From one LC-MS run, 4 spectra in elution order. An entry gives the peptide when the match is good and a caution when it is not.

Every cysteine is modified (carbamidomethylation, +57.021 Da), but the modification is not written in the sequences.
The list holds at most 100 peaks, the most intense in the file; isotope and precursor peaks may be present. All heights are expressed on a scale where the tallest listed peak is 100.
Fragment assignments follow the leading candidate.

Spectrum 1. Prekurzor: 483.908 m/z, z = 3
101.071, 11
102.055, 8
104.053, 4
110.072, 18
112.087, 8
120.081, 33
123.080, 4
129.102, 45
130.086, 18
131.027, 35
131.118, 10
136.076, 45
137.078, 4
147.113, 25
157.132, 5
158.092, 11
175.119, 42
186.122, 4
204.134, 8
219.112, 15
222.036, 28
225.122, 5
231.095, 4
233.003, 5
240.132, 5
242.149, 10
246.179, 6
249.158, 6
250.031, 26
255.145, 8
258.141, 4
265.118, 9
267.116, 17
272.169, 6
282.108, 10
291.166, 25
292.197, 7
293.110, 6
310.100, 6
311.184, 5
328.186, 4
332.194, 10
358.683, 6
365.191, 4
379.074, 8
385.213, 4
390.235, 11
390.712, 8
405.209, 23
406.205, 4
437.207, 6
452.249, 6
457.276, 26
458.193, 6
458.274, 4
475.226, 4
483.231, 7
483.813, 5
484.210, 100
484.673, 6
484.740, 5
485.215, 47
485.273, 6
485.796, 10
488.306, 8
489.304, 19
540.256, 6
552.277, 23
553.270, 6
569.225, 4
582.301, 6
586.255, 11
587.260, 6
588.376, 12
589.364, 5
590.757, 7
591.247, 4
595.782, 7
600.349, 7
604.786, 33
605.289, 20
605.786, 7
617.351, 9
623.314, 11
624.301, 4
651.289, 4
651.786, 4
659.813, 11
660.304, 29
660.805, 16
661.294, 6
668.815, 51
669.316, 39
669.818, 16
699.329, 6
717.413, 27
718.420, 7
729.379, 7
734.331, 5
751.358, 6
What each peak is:
668.82: y11^2
175.12: y1
669.32: y11^2+i
604.79: y10^2
120.08: immonium F
660.30: y11-NH3^2
552.28: y4
405.21: y3
605.29: y10^2+i
669.82: y11^2+2i
660.81: y11-NH3^2+i
623.31: y5
659.81: y11-H2O^2
158.09: y1-NH3
101.07: immonium Q
242.15: b2
112.09: immonium R-NH3
102.06: immonium E
255.15: b4-H2O^2
605.79: y10^2+2i
595.78: y10-H2O^2
225.12: b2-NH3
Call: IQERGDQAFTER (confident)
Cleavages seen: 6 of 11

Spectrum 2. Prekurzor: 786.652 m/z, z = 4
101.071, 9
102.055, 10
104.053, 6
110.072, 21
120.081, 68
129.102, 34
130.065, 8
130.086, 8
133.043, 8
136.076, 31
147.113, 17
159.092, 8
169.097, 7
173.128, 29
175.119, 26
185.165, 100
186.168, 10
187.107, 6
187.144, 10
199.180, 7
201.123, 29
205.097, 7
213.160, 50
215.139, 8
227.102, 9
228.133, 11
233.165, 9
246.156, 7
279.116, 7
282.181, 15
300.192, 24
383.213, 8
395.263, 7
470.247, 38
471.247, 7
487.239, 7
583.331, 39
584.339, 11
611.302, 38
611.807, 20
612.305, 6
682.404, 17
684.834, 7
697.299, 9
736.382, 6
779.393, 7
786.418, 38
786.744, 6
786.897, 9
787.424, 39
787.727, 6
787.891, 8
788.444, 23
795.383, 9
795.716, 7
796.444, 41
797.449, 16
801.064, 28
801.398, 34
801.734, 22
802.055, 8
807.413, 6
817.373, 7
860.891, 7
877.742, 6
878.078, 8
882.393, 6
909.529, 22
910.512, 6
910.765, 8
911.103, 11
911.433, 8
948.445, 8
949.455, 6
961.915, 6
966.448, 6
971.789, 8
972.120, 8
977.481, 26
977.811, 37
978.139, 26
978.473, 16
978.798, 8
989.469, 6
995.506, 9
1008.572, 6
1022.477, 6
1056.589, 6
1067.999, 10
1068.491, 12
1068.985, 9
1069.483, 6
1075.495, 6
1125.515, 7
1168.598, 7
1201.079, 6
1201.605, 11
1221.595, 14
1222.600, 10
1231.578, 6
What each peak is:
185.17: a2
213.16: b2
796.44: y7
583.33: y5
470.25: y4
977.81: y25^3+i
801.40: y20^3+i
201.12: int(LS)
173.13: int(LS-CO)
801.06: y20^3
978.14: y25^3+2i
175.12: y1
977.48: y25^3
300.19: b3
909.53: y8
801.73: y20^3+2i
110.07: immonium H
682.40: y6
797.45: y7+i
978.47: y25^3+3i
282.18: b3-H2O
1068.49: b18^2+i
584.34: y5+i
228.13: int(LN)
911.10: y23^3+i
186.17: a2+i
1068.00: b18^2
102.06: immonium E
1068.99: b18^2+2i
101.07: immonium Q
911.43: y23^3+2i
878.08: y22^3+i
383.21: y3
910.77: y23^3
133.04: immonium C(cam)
246.16: y2
395.26: b4-H2O
471.25: y4+i
1201.08: y20^2
877.74: y22^3
736.38: b13-NH3^2
1069.48: b18^2+3i
Call: VLSLVDDPRNHIENQDECVLNVISHAR as its M+1 isotope (probable)
Cleavages seen: 14 of 26

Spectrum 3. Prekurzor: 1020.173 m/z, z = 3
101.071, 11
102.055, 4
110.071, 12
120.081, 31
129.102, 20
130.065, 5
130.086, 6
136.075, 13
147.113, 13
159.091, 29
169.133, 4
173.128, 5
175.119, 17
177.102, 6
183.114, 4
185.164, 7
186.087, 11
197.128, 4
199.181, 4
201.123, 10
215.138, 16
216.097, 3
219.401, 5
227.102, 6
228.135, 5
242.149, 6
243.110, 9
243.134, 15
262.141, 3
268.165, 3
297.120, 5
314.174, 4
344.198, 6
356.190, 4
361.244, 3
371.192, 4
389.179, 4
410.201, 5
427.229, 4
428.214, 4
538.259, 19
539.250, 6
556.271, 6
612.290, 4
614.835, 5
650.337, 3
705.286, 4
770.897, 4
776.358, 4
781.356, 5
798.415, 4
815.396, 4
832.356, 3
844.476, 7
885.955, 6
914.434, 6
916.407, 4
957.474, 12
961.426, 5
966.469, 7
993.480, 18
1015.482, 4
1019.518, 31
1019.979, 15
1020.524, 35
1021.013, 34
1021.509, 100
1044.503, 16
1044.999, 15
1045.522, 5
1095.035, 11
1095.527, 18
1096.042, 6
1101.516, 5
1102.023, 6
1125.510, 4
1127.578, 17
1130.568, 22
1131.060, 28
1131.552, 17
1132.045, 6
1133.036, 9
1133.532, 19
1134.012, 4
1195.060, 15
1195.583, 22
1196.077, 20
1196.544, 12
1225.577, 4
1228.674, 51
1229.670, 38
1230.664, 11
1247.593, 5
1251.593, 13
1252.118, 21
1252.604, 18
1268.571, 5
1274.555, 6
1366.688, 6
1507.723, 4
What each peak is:
1228.67: y11
1229.67: y11+i
120.08: immonium F
1131.06: y21^2+i
1130.57: y21^2
538.26: b5-H2O
1095.53: y20^2+i
175.12: y1
1131.55: y21^2+2i
215.14: a2
1044.50: y19^2
243.13: b2
1195.06: y22^2
1045.00: y19^2+i
136.08: immonium Y
957.47: y17-H2O^2
110.07: immonium H
101.07: immonium Q
1095.04: y20^2
1230.66: y11+2i
966.47: y17^2
1132.05: y21^2+3i
556.27: b5
539.25: b5-NH3
410.20: b4-H2O
781.36: b7-NH3
614.84: y11^2
798.42: b7
427.23: int(LANQ)
314.17: b3
371.19: int(QLE)
102.06: a1
356.19: int(NQL)
428.21: b4
Call: ELANQLEATGVTCYAAHPGPVNSELFLR as its M+1 isotope (probable)
Cleavages seen: 11 of 27

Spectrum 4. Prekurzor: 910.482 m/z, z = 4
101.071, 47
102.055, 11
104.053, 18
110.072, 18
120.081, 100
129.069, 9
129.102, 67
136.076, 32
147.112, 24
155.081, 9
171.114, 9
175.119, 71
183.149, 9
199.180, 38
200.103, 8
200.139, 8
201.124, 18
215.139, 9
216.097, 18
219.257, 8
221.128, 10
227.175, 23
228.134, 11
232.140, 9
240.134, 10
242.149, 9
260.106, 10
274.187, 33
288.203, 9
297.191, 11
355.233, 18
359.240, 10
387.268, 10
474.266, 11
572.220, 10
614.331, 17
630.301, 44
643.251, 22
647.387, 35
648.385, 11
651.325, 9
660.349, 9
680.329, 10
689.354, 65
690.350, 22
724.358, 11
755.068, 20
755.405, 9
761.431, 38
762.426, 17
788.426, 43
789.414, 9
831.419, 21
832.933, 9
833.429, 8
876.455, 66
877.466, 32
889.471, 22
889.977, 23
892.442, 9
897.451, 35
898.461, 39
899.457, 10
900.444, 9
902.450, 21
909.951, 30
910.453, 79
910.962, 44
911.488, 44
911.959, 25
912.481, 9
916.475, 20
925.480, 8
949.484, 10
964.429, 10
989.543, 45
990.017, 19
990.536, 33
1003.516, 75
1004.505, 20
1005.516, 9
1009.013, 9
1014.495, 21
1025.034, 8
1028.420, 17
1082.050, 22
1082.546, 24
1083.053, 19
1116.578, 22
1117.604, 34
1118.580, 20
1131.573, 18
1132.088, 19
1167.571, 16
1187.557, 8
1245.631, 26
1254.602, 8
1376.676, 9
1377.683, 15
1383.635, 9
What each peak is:
175.12: y1
876.46: y7
689.35: y11^2
101.07: immonium Q
989.54: y8
898.46: b8
199.18: a2
761.43: y6
647.39: y5
274.19: y2
136.08: immonium Y
877.47: y7+i
1082.55: b20^2+i
227.18: b2
889.98: b16^2+i
889.47: b16^2
1082.05: b20^2
1014.50: y27^3
831.42: y14^2
916.48: b17-NH3^2
1118.58: y9
1083.05: b20^2+2i
104.05: immonium M
1377.68: y11
102.06: immonium E
648.39: y5+i
680.33: y11-H2O^2
387.27: y3
899.46: b8+i
832.93: b15^2
833.43: b15^2+i
1025.03: b19^2
Call: ILKNEANDPALKDELLAEANVMQQ(+0.98)LDNPYIVR (possible); ILKNEANDPALKDELLAEANVMQ(+0.98)QLDNPYIVR (unlikely); ILKNEANDPALKDELLAEANVMQQLDNPYIVR as its M+1 isotope (unlikely)

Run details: Sample: Homo sapiens. The sample: strain: primary erythroid progenitor (CFU-E) cells; material: whole cell lysate; clinical group: healthy donor; treatment: unstimulated, growth factor deprived; method: label-free LC-MS/MS, Q Exactive. Protease for the digest: trypsin. The fragmentation method was HCD.